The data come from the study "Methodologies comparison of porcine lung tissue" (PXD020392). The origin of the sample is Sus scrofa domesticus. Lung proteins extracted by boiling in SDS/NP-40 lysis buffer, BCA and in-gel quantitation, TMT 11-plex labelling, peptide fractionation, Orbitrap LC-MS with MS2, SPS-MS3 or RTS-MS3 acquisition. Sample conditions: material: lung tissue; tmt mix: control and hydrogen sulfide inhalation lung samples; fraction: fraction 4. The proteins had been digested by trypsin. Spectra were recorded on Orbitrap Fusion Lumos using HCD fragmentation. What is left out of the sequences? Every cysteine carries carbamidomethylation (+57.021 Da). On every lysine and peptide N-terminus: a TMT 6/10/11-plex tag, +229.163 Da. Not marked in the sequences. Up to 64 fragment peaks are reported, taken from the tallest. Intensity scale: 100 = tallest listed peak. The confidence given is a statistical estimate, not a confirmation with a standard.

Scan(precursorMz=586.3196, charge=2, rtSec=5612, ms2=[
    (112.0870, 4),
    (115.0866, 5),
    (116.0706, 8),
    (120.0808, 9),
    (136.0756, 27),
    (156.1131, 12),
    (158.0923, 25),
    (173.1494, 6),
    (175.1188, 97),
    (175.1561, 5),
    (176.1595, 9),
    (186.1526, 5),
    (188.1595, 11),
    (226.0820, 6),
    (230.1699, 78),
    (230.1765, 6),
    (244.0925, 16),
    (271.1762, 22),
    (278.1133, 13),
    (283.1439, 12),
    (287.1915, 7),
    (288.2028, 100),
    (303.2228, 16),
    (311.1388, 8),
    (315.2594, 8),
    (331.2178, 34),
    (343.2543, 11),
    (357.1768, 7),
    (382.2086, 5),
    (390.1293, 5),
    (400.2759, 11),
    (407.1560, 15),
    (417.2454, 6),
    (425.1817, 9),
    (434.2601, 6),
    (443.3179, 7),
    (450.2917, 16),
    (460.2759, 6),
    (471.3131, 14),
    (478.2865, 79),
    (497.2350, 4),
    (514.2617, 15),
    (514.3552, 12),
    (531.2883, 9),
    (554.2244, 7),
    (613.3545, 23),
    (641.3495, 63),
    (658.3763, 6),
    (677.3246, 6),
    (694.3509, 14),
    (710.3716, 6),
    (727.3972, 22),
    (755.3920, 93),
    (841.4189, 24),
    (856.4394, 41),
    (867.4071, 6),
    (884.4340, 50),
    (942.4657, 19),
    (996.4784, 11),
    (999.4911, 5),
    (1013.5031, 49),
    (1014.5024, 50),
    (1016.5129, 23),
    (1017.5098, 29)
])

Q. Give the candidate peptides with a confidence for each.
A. TFYNELR (0.99)

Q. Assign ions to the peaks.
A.
112.0870  imm R-17
120.0808  imm F
136.0756  imm Y
158.0923  y1-17
175.1188  y1
226.0820  int(NE-18)
230.1699  cleaved tag
244.0925  int(NE)
271.1762  y2-17
278.1133  int(YN)
283.1439  int(FY-28)
288.2028  y2
303.2228  a1
311.1388  int(FY)
331.2178  b1
357.1768  int(NEL)
407.1560  int(YNE)
417.2454  y3
425.1817  int(FYN)
450.2917  a2
460.2759  b2-18
478.2865  b2
514.2617  y4-17
531.2883  y4
554.2244  int(FYNE)
613.3545  a3
641.3495  b3
677.3246  y5-17
694.3509  y5
727.3972  a4
755.3920  b4
841.4189  y6
856.4394  a5
867.4071  b5-17
884.4340  b5